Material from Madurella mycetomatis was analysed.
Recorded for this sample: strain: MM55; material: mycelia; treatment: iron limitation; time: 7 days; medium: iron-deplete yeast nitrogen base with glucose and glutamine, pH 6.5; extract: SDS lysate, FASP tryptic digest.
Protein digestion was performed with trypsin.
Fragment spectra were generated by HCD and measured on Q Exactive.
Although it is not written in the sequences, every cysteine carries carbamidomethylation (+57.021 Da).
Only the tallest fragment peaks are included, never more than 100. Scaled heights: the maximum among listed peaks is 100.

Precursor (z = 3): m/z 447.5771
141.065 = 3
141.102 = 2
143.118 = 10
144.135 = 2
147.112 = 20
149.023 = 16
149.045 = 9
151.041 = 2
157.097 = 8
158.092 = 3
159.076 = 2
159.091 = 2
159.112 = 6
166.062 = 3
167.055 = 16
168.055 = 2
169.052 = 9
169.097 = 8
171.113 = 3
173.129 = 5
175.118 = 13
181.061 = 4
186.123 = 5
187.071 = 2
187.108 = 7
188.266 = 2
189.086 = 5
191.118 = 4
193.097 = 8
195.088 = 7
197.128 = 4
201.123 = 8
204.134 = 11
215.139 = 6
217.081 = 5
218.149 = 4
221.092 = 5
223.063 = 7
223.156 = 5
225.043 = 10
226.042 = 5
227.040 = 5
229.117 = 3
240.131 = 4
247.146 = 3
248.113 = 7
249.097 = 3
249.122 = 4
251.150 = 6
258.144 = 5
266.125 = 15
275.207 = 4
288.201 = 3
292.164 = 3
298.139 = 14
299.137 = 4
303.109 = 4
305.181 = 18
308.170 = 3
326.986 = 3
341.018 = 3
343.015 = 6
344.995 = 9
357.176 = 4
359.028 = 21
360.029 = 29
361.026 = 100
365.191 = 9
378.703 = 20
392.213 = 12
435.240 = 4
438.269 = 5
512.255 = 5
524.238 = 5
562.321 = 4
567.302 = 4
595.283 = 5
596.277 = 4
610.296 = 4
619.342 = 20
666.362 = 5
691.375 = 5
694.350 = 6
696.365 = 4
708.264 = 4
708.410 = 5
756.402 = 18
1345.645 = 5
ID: GVVSEIHGAVSTGK
Estimated probability: 99%
Mods: none
Calculated mass: 1339.7096 Da
Precursor mass error: -0.1 ppm
Matched intensity: 26%
Backbone bonds with an ion: 9 of 13
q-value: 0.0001
Protein match: Serine/threonine-protein kinase RIO1 (MMYC01_206781, A0A175W2G6)
Location: 109-122
Precursor neutral mass: 1339.709 Da
Interpreted peaks:
ion	m/z
y1	147.112
y2	204.134
y3	305.181
y4	392.213
y6	562.321
y7	619.342
y8	756.402
y8(2+)	378.703
y9(2+)	435.240
b2	157.097
y2-18	186.123
y2-17	187.108
AVS internal	258.144
HGA internal	266.125
IHG internal	308.170
HGAV internal	365.191